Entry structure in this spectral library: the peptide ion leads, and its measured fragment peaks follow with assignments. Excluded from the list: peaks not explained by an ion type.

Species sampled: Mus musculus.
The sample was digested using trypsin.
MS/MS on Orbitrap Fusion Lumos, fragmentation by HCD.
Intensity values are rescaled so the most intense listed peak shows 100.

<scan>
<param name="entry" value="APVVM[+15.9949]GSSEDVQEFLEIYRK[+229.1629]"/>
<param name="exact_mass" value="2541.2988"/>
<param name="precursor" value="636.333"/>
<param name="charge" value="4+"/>
<mz>120.0807 136.0756 141.1021 169.0970 169.1335 197.1283 199.0710 205.0639 215.1389 217.0816 228.1340 230.1134 230.1699 233.1646 240.0975 243.1336 247.1110 249.1231 258.1084 261.1594 268.1656 277.1185 296.1967 332.1090 339.2393 348.2235 367.2340 376.2756 390.2027 404.7657 405.1770 443.2324 450.2711 469.2873 486.2750 514.2696 515.3499 525.8293 571.2906 599.3636 640.3124 654.8802 655.3810 658.3233 663.8849 664.3864 678.4139 695.4396 718.9080 719.4027 727.3439 727.9141 728.4156 745.3547 777.4481 777.9498 791.4973 808.5234 834.9610 835.4633 856.3872 874.3974 920.5408 925.4252 937.5662 971.4144 989.4240 1050.6521 1197.7191</mz>
<h>21 4 10 17 8 11 4 6 4 5 4 4 28 8 5 8 7 7 6 4 21 8 11 6 7 6 15 25 7 20 4 9 5 20 5 17 6 36 7 71 6 10 13 11 87 100 23 4 10 57 10 73 93 7 6 11 12 6 5 8 6 7 10 11 8 7 53 5 6</h>
<assignment>"immonium F" "immonium Y" "a2+" "b2+" "internal PV-CO" "internal PV" "internal SE-H2O" "internal M[+15.9949]G" "internal LE-CO" "internal SE" "internal VQ" "internal QE-CO" "tag ion" "internal FL-CO" "internal QE-H2O" "internal LE" "internal VM[+15.9949]" "internal EF-CO" "internal QE" "internal FL" "b3+" "internal EF" "internal PVV" "internal SED" "a4+" "y3++" "b4+" "y1+" "internal EFL" "y4++" "internal QEF" "internal PVVM[+15.9949]" "b5-CH4SO+" "y5++" "a5+" "b5+" "y2-NH3+" "y6++" "b6+" "y7++" "b7-H2O+" "y8-H2O++" "y8-H2O++ isotope" "b7+" "y8++" "y8++ isotope" "y3-NH3+" "y3+" "y9-H2O++" "y9-NH3++" "b8-H2O+" "y9++" "y9++ isotope" "b8+" "y10++" "y10++ isotope" "y4-NH3+" "y4+" "y11++" "y11++ isotope" "b9-H2O+" "b9+" "y5-NH3+" "b10-CH4SO+" "y5+" "b10-H2O+" "b10+" "y6+" "y7+"</assignment>
</scan>
How sure: 95%

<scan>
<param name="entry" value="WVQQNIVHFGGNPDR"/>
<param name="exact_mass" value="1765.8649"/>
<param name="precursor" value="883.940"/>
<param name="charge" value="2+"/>
<mz>120.0808 158.0925 159.0917 175.1190 258.1602 286.1552 356.1931 370.1725 371.1686 387.1991 397.1871 414.2141 450.2098 484.2153 484.2522 501.2416 558.2628 615.2847 639.2893 745.3268 762.3529 899.4116 998.4799 999.4827 1111.5654 1208.5808 1225.6073 1336.6462 1337.6425 1353.6682 1464.7070 1481.7290</mz>
<h>10 10 32 69 67 24 11 23 12 24 8 15 9 11 7 7 8 48 6 9 68 100 73 88 20 7 24 11 17 12 9 7</h>
<assignment>"immonium F" "y1-NH3+" "immonium W" "y1+" "a2+" "b2+" "internal VQQ" "y3-NH3+" "internal QQN" "y3+" "b3-NH3+" "b3+" "y8++" "y4-NH3+" "internal QQNI" "y4+" "y5+" "y6+" "b5-NH3+" "y7-NH3+" "y7+" "y8+" "y9+" "y9+ isotope" "y10+" "y11-NH3+" "y11+" "y12-NH3+" "y12-NH3+ isotope" "y12+" "y13-NH3+" "y13+"</assignment>
</scan>
How sure: 99%

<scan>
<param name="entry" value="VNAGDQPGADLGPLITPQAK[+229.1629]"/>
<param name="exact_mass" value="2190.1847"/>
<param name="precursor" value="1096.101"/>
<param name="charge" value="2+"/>
<mz>155.0815 158.0924 183.1491 186.0872 197.0921 211.1442 214.1186 226.1186 230.1702 243.1089 244.0928 268.1657 285.1559 297.1559 301.1143 324.2282 325.1508 341.1458 342.1772 358.1360 372.1516 376.2760 381.2499 398.1672 425.2757 439.1945 440.1779 447.3132 454.2301 457.2044 511.2515 558.3452 567.2523 568.2372 575.3718 585.2632 672.4247 755.4612 773.4722 886.5562 999.6374 1000.6420 1153.7141 1154.7169 1266.7991 1267.8016 1381.8256 1606.9377</mz>
<h>4 2 3 4 1 4 8 7 9 1 8 4 3 3 2 1 3 23 1 4 2 17 2 2 1 1 2 16 4 3 4 3 1 2 6 2 100 2 47 11 2 2 16 17 4 5 2 2</h>
<assignment>"internal PG" "internal NA-CO" "internal PL-CO" "internal NA" "b2-NH3+" "internal PL" "b2+" "internal QP" "tag ion" "internal NAG" "internal DQ" "internal LGP" "b3+" "internal PQA" "internal GDQ" "internal PLI" "b4-NH3+" "internal DQP" "b4+" "internal NAGD" "internal AGDQ" "y1+" "internal LGPL" "internal GDQP" "internal PLIT" "b5-H2O+" "b5-NH3+" "y2+" "internal PGADL" "b5+" "internal PGADLG" "y3-NH3+" "b6-H2O+" "b6-NH3+" "y3+" "b6+" "y4+" "y5-H2O+" "y5+" "y6+" "y7+" "y7+ isotope" "y9+" "y9+ isotope" "y10+" "y10+ isotope" "y11+" "y14+"</assignment>
</scan>
How sure: 99%